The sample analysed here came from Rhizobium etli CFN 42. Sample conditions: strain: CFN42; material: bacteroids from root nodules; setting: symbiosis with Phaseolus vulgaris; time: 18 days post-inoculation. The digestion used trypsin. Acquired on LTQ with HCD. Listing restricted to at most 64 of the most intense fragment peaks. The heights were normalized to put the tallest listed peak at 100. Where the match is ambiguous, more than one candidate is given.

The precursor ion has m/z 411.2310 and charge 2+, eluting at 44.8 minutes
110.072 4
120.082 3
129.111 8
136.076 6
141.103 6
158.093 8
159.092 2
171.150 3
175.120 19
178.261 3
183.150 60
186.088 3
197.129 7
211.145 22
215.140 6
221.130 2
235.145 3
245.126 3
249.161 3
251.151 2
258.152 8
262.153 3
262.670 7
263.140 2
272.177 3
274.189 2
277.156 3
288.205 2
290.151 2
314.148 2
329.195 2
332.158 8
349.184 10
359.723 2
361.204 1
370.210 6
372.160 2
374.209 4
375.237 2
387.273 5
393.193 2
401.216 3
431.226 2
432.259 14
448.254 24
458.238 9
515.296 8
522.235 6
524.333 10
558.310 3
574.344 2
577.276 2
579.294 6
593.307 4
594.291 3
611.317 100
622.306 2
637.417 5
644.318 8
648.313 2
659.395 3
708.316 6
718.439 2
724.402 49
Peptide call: PLYVSSR, almost certain, 99%
Chemical formula: C37H60N10O11 | Theoretical neutral mass: 820.4443 Da | Mass error: +3.8 ppm | Explained intensity: 64% | Bond coverage: 6 of 6 | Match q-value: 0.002 | Source protein: Monophenol monooxygenase protein (RHE_PD00076, Q8KIL0) | Position in protein: 255-261 | Taxon: Rhizobium etli | Measured neutral mass: 820.447 Da
What each peak is:
110.072 4 unassigned
120.082 3 unassigned
129.111 8 unassigned
136.076 6 Y immonium
141.103 6 unassigned
158.093 8 y1-NH3
159.092 2 unassigned
171.150 3 unassigned
175.120 19 y1
178.261 3 unassigned
183.150 60 a2
186.088 3 unassigned
197.129 7 unassigned
211.145 22 b2
215.140 6 unassigned
221.130 2 unassigned
235.145 3 YV-CO internal
245.126 3 y2-NH3
249.161 3 LY-CO internal
251.151 2 unassigned
258.152 8 unassigned
262.153 3 y2
262.670 7 unassigned
263.140 2 YV internal
272.177 3 unassigned
274.189 2 unassigned
277.156 3 LY internal
288.205 2 unassigned
290.151 2 unassigned
314.148 2 unassigned
329.195 2 unassigned
332.158 8 y3-NH3
349.184 10 y3
359.723 2 unassigned
361.204 1 unassigned
370.210 6 unassigned
372.160 2 unassigned
374.209 4 b3
375.237 2 unassigned
387.273 5 unassigned
393.193 2 unassigned
401.216 3 unassigned
431.226 2 y4-NH3
432.259 14 unassigned
448.254 24 y4
458.238 9 unassigned
515.296 8 unassigned
522.235 6 unassigned
524.333 10 unassigned
558.310 3 unassigned
574.344 2 unassigned
577.276 2 unassigned
579.294 6 unassigned
593.307 4 y5-H2O
594.291 3 y5-NH3
611.317 100 y5
622.306 2 unassigned
637.417 5 unassigned
644.318 8 unassigned
648.313 2 unassigned
659.395 3 unassigned
708.316 6 unassigned
718.439 2 unassigned
724.402 49 y6